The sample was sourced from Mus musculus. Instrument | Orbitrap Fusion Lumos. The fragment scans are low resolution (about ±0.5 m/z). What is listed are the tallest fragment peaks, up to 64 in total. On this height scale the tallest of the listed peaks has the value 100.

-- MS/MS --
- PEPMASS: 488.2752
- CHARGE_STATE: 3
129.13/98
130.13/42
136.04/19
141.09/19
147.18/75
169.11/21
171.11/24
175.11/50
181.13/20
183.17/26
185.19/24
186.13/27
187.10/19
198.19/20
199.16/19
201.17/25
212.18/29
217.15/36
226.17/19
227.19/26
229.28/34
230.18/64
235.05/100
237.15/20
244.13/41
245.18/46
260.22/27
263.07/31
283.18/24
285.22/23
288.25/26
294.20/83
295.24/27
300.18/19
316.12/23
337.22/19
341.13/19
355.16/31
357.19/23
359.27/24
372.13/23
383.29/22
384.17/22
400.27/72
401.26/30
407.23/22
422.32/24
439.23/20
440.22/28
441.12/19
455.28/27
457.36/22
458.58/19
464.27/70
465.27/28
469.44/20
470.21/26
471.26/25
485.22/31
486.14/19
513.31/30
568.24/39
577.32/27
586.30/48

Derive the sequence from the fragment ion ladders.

The precursor is at m/z 488.2752, its charge is 3+, and its neutral mass is 1461.804 Da.

The y ladder begins at 19.018 (water plus a proton) and is read from the C-terminus:
y1 147.18: +128.16 = K/Q
y2 294.20: +147.02 = possibly F, or M(+15.99)
y3 407.23: +113.03 = L/I
y4 464.27: +57.04 = G
y5 577.32: +113.05 = L/I
Last y ion to MH+: 885.49 = a gap (residues unknown)

b ions: N-terminus first, starting mass one proton (1.007):
b2 186.13: +185.12 = a gap that could be A + N, or G + K/Q
b3 372.13: +186.00 = W
b4 485.22: +113.09 = L/I
b5 586.30: +101.08 = T

Between the cleavages of b 586.30 and y 577.32, by the precursor mass: 300.20 = a gap that could be H + Y, or N + W

Partial sequence: <gap 185.12>WLT<gap 300.20>LGL<gap 147.02>(K/Q). Mass does not tell L from I, so L stands for either.

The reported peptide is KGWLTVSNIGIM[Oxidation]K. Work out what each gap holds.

KG weighs 185.116, for the gap of 185.12.
VSN weighs 300.143, for the gap of 300.20.
M[Oxidation] weighs 147.035, for the gap of 147.02.
The peptide's calculated mass is 1461.801 Da.

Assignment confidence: 99%
Fragment assignments: 129.13 -> y(1)-H2O | 147.18 -> y(1) | 169.11 -> b(2)-NH3 | 186.13 -> b(2) | 294.20 -> y(2) | 372.13 -> b(3) | 407.23 -> y(3) | 439.23 -> y(8) 2+ | 464.27 -> y(4) | 465.27 -> y(4) 13C | 485.22 -> b(4) | 577.32 -> y(5) | 586.30 -> b(5)